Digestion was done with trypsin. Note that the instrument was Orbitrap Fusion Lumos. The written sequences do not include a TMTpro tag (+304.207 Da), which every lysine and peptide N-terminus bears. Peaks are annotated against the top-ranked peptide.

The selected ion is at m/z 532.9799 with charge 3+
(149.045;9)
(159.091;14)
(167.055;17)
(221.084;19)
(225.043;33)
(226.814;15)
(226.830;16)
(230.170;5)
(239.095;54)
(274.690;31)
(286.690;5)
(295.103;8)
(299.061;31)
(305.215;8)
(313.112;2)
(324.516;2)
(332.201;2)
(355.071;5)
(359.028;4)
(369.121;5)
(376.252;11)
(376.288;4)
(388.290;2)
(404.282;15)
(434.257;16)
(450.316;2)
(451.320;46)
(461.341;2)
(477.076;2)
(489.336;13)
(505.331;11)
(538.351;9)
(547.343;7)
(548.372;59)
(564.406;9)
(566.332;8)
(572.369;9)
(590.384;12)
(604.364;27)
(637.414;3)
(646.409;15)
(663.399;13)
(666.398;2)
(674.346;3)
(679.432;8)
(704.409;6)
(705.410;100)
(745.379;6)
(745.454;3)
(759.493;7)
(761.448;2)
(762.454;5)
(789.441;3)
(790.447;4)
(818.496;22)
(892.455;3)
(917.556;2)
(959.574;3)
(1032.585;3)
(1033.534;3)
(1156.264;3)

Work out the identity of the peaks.
- y1 +K, 451.320
- y2 +I, 564.406
- y3 +D, 679.432
- b1 +E, 434.257
- b2 +L, 547.343
- b3 +G, 604.364
- b4 +W, 790.447
- b6 +QD, 1033.534
- y6-H2O, 1032.585
- a4, 762.454
- immonium W, 159.091
- whole tag, 305.215

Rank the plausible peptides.
ELGWQDIK
Confidence: 0.99
Also possible: n/a

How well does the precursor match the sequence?
Error in ppm: +0.6 (calculated m/z 532.9796).